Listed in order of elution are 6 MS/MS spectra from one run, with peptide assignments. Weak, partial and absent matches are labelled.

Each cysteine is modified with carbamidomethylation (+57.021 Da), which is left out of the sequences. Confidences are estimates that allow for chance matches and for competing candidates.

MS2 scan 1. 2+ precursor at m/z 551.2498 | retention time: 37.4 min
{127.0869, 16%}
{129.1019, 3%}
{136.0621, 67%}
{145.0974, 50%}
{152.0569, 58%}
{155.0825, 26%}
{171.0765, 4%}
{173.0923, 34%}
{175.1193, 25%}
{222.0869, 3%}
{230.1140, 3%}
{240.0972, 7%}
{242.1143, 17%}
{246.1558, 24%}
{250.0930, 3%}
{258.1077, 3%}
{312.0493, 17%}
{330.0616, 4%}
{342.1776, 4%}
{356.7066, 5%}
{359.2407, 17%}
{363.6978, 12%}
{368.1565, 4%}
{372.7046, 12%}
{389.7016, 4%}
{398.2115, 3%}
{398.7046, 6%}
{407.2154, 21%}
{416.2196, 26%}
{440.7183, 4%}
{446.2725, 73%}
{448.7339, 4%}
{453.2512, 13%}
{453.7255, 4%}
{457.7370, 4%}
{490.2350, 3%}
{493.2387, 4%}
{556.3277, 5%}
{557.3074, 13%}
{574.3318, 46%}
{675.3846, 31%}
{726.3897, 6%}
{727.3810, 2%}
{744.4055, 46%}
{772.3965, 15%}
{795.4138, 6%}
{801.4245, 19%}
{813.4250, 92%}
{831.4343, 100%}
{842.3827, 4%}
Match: ATSS[+79.9663]TQSLAR [0.99]
Formula: C40H73N14O20P | Theoretical neutral mass: 1100.4863 Da | Explained intensity: 56% | Cleavages seen: 8 of 9 | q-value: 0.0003
Labelled peaks: 145.0974: a2, 155.0825: b2-H2O, 173.0923: b2, 175.1193: y1, 230.1140: int. TQ, 242.1143: b3-H2O, 246.1558: y2, 359.2407: y3, 372.7046: y7-H3PO4^2, 416.2196: y8-H3PO4^2, 446.2725: y4, 557.3074: y5-NH3, 574.3318: y5, 675.3846: y6, 744.4055: y7-H3PO4, 831.4343: y8-H3PO4, 842.3827: y7

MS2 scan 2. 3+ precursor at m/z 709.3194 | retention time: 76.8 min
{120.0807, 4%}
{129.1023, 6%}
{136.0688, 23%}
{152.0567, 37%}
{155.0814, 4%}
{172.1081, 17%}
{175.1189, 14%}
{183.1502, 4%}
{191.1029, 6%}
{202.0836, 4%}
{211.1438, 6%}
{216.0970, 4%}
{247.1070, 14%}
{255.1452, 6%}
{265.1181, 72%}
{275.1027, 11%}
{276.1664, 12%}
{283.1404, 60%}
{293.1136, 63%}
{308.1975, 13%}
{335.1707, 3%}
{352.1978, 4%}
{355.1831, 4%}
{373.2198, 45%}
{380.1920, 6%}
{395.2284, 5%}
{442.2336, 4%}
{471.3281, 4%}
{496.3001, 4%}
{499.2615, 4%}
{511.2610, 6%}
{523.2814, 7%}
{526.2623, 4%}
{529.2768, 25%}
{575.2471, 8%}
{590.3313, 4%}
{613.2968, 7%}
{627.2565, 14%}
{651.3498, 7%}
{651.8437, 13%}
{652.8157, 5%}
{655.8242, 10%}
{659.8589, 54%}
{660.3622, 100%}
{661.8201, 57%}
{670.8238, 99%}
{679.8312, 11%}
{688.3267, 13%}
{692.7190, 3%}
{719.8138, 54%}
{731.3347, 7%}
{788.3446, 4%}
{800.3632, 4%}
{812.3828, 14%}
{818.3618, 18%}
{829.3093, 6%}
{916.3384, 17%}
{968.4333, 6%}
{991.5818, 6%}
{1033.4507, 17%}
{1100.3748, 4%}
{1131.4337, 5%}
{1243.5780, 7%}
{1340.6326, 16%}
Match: EYIPGQPPLSQSSDSS[+79.9663]PTR [0.80]; alternatively EYIPGQPPLSQSSDS[+79.9663]SPTR [0.20]
Labelled peaks, assuming the first: 155.0814: int. PG, 175.1189: y1, 183.1502: int. IP-CO, 211.1438: int. IP, 216.0970: int. SQ, 265.1181: a2, 275.1027: b2-H2O, 276.1664: y2, 283.1404: int. PGQ, 293.1136: b2, 308.1975: int. PPL, 373.2198: y3, 380.1920: int. PGQP, 395.2284: int. PPLS, 529.2768: y5-H3PO4, 590.3313: int. PGQPPL, 670.8238: y13-H3PO4^2, 688.3267: b6, 719.8138: y13^2, 731.3347: y7-H3PO4, 818.3618: y8-H3PO4, 829.3093: y7, 916.3384: y8, 1033.4507: y10-H3PO4, 1131.4337: y10, 1340.6326: y13-H3PO4

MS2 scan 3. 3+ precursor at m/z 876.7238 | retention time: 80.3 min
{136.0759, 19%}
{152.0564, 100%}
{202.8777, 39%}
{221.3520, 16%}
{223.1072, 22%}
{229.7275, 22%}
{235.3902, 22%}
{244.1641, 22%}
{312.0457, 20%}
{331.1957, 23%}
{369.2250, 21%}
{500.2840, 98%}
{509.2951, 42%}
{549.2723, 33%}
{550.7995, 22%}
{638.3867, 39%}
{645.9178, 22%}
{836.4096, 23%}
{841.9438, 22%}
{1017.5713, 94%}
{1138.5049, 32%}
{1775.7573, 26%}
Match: DS[+79.9663]PLGPCRGES[+79.9663]PPTPPGQPPISPK [0.20]; alternatively DS[+79.9663]PLGPCRGESPPT[+79.9663]PPGQPPISPK [0.20]; alternatively DSPLGPCRGES[+79.9663]PPT[+79.9663]PPGQPPISPK [0.15]
Labelled peaks, assuming the first: 244.1641: y2, 331.1957: y3, 500.2840: y10-H2O^2, 509.2951: y10^2, 549.2723: b6-H3PO4, 550.7995: y11-H2O^2, 638.3867: y6, 1017.5713: y10

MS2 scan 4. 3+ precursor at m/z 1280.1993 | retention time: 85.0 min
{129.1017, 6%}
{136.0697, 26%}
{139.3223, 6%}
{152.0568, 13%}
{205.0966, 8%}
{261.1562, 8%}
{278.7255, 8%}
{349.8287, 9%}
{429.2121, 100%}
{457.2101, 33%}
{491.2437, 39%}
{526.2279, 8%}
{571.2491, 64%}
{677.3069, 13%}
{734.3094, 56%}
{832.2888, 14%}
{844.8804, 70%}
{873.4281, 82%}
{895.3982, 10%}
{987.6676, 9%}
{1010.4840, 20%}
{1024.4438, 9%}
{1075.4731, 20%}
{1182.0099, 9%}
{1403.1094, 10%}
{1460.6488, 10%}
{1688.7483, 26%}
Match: [-17.0265]-QIS[+79.9663]YNYSDLDQSNVTEETPEGEEHHPVADTENK [0.85]
Formula: C158H233N42O68P | Theoretical neutral mass: 3837.5803 Da | Explained intensity: 68% | Cleavages seen: 11 of 32 | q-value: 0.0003
Labelled peaks: 129.1017: y1-H2O, 261.1562: y2, 457.2101: b4-H3PO4, 491.2437: y4, 571.2491: b5-H3PO4, 677.3069: y6, 734.3094: b6-H3PO4, 832.2888: b6, 844.8804: y15^2, 873.4281: y8, 895.3982: y16^2, 1010.4840: y9, 1024.4438: y18^2, 1403.1094: y25^2, 1460.6488: y26^2, 1688.7483: y15

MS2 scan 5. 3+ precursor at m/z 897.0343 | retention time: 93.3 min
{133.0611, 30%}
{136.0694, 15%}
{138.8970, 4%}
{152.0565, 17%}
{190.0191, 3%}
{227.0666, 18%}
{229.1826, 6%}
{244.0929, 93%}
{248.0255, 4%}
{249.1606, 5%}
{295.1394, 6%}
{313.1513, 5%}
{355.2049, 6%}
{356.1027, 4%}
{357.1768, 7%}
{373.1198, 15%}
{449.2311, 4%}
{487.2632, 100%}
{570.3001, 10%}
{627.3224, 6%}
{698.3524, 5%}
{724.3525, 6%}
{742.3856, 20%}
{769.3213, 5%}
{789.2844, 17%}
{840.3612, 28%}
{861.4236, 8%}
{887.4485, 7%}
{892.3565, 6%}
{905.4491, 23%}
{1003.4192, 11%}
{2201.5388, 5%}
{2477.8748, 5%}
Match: DQLPDCYSTT[+79.9663]PGGTLYATT[+79.9663]PGGTR [0.50]; alternatively DQLPDCYS[+79.9663]TTPGGTLYATT[+79.9663]PGGTR [0.10]; alternatively DQLPDCYST[+79.9663]TPGGTLYATT[+79.9663]PGGTR [0.10]; alternatively DQLPDCYSTTPGGT[+79.9663]LYATT[+79.9663]PGGTR [0.10]
Labelled peaks, assuming the first: 227.0666: b2-NH3, 244.0929: b2, 313.1513: int. PGGT, 357.1768: b3, 373.1198: int. PDC, 487.2632: y5, 570.3001: y6-H3PO4, 742.3856: y8-H3PO4, 769.3213: y7, 840.3612: y8, 892.3565: b7, 905.4491: y9-H3PO4, 1003.4192: y9

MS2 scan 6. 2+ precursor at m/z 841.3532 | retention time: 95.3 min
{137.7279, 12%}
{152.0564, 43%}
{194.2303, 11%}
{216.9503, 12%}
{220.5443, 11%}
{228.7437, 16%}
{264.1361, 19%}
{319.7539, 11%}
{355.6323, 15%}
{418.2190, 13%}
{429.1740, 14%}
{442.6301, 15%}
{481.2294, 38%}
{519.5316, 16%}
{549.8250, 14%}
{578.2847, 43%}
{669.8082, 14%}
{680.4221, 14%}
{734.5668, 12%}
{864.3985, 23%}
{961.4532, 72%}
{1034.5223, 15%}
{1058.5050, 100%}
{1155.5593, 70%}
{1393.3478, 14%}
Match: SGTNS[+79.9663]PPPPFSDWGR [0.80]; alternatively S[+79.9663]GTNSPPPPFSDWGR [0.05]
Labelled peaks, assuming the first: 418.2190: y3, 429.1740: b5-H3PO4, 481.2294: y8^2, 578.2847: y10^2, 669.8082: y12-H3PO4^2, 864.3985: y7, 961.4532: y8, 1058.5050: y9, 1155.5593: y10

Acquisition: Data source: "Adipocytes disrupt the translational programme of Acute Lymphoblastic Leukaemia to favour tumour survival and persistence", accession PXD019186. The biological material was derived from Homo sapiens. The sample: strain: Nalm-6; material: leukaemia cells isolated from co-culture; health: acute lymphoblastic leukaemia; medium: RPMI 1640 with 10% FBS; extract: phosphopeptides (TiO2 enrichment). The digestion used trypsin. The mass spectrometer used for acquisition was Q Exactive.